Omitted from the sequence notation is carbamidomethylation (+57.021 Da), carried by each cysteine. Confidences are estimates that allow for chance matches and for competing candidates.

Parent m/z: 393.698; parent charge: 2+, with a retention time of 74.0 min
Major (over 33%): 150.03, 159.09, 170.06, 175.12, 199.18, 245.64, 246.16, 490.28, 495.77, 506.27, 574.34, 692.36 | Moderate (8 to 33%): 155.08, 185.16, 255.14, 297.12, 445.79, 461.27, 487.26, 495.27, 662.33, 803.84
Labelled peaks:
155.08 a2
175.12 y1
245.64 y4^2
246.16 y2
297.12 b3
490.28 y4
Suggested sequence: (-17.03)-QANPFAR, very likely
Mods: cyclisation to pyroglutamate on the N-terminus
Molecular formula: C35H51N11O10
Theoretical neutral mass: 785.3820 Da
Explained intensity: 32%
Bonds covered: 3 of 6
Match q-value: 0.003
Source protein: Glutamate synthase [NADPH] large chain (gltB, O67512)
Residues: 1004-1010
Measured neutral mass: 785.381 Da

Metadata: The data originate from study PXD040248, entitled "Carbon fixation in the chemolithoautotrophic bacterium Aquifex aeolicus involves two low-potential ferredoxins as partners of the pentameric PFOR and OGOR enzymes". Sample origin: Aquifex aeolicus. Experimental condition: strain: VF5; material: cells; medium: SME mineral medium with H2/CO2 and thiosulfate; time: late exponential phase; extract: soluble fraction. Protease: trypsin. How were the spectra acquired? On Q Exactive, using HCD.